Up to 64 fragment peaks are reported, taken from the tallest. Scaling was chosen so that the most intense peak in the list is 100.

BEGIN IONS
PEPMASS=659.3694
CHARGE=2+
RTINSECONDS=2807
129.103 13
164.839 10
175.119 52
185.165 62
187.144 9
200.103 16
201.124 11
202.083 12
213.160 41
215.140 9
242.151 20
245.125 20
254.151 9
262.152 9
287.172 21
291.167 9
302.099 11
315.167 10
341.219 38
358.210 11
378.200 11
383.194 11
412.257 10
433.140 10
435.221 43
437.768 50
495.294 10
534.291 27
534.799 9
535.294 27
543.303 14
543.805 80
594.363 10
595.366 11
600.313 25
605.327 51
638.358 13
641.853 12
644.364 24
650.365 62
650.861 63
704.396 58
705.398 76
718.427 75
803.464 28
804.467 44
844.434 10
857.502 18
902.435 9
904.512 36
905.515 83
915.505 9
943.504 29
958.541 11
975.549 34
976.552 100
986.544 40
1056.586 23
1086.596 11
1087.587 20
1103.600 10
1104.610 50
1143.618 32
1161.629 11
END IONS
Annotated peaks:
175.119 → y1
202.083 → b3
245.125 → y2-17
262.152 → y2
287.172 → a4
315.167 → b4
358.210 → y3-17
437.768 → y7^2
600.313 → b6
650.365 → parent-18^2
650.861 → parent-17^2
718.427 → y6
844.434 → b8
857.502 → y7-17
915.505 → a9
943.504 → b9
986.544 → y8-17
1056.586 → b10
1143.618 → b11
Best hit: SGGIERPFVLSR (prob. 0.99)
Molecular formula: C58H96N18O17; Matched intensity: 32%; Bond coverage: 8 of 11; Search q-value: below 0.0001; Order taken from the database: S1-G3, P7-F8
Probably mixed in: VLQATVVAVGSGSK [z=2] - b2 213.160, y3 291.167, b3 341.219, y4 378.200, b4 412.257, y5 435.221, y6 534.291, y7 605.327, y8 704.396, y9 803.464, y10 904.512, y11 975.549

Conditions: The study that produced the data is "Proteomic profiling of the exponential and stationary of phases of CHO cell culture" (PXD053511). Sample organism: Cricetulus griseus. Recorded for this sample: strain: CHO-K1GS (non-antibody producing); material: cell pellet; medium: CD FortiCHO with 4 mM L-glutamine; treatment: cycloheximide before harvest; dose: 100 µg/ml for 5 min; time: 96 h (exponential phase). The protease used was trypsin. Instrument: Orbitrap Eclipse, HCD.